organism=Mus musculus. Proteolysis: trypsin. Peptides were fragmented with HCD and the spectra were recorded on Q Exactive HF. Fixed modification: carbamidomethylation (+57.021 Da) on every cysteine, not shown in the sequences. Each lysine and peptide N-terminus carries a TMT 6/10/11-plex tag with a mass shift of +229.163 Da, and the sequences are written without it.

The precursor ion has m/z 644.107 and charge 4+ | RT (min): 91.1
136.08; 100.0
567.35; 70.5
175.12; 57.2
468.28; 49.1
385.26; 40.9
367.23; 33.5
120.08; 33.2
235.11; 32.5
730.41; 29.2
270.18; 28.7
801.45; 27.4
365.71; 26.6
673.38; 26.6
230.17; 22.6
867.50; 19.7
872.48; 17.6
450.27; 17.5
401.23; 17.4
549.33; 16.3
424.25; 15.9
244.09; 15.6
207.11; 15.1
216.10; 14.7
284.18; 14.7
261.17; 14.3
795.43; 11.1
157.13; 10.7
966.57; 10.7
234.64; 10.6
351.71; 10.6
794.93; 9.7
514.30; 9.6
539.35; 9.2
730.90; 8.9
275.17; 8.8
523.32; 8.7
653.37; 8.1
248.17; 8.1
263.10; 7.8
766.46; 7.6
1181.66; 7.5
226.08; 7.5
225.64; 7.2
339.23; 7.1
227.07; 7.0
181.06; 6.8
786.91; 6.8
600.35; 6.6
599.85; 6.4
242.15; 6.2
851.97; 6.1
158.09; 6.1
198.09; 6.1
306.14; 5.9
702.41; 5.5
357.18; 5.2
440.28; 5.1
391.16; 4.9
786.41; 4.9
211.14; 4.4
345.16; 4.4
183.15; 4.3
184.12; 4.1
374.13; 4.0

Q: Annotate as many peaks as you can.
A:
* 175.12 = y1 +R
* 385.26 = y3 +PL
* 514.30 = y4 +E
* 599.85 = y10^2+
* 673.38 = y11^2+ +F
* 730.90 = y12^2+ +D
* 794.93 = y13^2+ +Q
* 367.23 = b1 +H
* 184.12 = b1^2+
* 468.28 = b2 +T
* 234.64 = b2^2+
* 567.35 = b3 +V
* 284.18 = b3^2+
* 730.41 = b4 +Y
* 365.71 = b4^2+
* 801.45 = b5 +A
* 401.23 = b5^2+
* 872.48 = b6 +A
* 158.09 = y1-17
* 653.37 = y5-17
* 766.46 = y6-17
* 867.50 = y7-17
* 966.57 = y8-17
* 1181.66 = y10-17
* 786.41 = y13-17^2+
* 450.27 = b2-18
* 225.64 = b2-18^2+
* 549.33 = b3-18
* 275.17 = b3-18^2+
* 339.23 = a1
* 440.28 = a2
* 539.35 = a3
* 702.41 = a4
* 183.15 = int PL-28
* 198.09 = int SQ-18
* 207.11 = int YA-28
* 211.14 = int PL
* 216.10 = int SQ
* 235.11 = int YA
* 242.15 = int LQ
* 244.09 = int QD
* 263.10 = int DF
* 306.14 = int YAA
* 357.18 = int LQD
* 391.16 = int QDF
* 120.08 = imm F
* 136.08 = imm Y
* 230.17 = cleaved tag
* 600.35 = y10^2+ isotope
* 786.91 = y13-17^2+ isotope
* 795.43 = y13^2+ isotope

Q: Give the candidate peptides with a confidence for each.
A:
1) HTVYAALQDFSQVTLREPLR [99%]